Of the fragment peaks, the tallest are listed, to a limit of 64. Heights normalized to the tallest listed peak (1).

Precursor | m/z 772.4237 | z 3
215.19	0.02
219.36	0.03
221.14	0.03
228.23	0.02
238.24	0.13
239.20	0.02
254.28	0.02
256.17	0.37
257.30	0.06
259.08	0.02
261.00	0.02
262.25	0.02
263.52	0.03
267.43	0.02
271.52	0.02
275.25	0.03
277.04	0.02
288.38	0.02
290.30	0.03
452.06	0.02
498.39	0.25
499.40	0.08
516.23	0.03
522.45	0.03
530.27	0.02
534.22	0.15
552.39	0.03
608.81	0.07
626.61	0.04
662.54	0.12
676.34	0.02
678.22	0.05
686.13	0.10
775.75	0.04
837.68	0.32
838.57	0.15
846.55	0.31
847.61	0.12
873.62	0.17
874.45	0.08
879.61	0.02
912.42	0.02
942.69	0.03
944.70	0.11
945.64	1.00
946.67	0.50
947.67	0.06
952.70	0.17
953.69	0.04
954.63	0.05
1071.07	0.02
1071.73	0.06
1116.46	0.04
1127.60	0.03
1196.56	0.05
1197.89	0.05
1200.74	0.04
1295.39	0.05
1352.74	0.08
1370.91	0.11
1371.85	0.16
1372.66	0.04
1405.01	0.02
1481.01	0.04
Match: (itraq8)-DLELAVPGTYDPNQPIIR
Assignment confidence: 99%
PTMs: an iTRAQ 8-plex tag on the N-terminus; Molecular formula: C97[13C]7H167N26[15N]O32; Calculated mass: 2314.2476 Da; Error: +0.7 ppm; Intensity explained: 57%; Backbone bonds with an ion: 9 of 17; Measured neutral mass: 2314.249 Da; Residues the ladder does not order: D1-E3, L4-A5, P7-T9, P12-N13, P15-I16, I17-R18
Annotated peaks: y2 at 288.38; y4 at 498.39; y4 M+1 at 499.40; y5 at 626.61; b3 at 662.54; y12++ at 686.13; y7 at 837.68; y7 M+1 at 838.57; b5 at 846.55; b5 M+1 at 847.61; b6 at 945.64; b6 M+1 at 946.67; y8 at 952.70; y8 M+1 at 953.69; b9 at 1200.74; y12 at 1370.91

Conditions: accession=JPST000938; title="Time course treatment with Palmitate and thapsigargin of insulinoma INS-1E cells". Taxonomy: Rattus rattus. The sample: material: INS-1E insulinoma cells; strain: INS-1E. enzyme=trypsin. Note that the data were acquired on LTQ Orbitrap Velos with CID fragmentation. The fragment scans are low resolution (about ±0.5 m/z).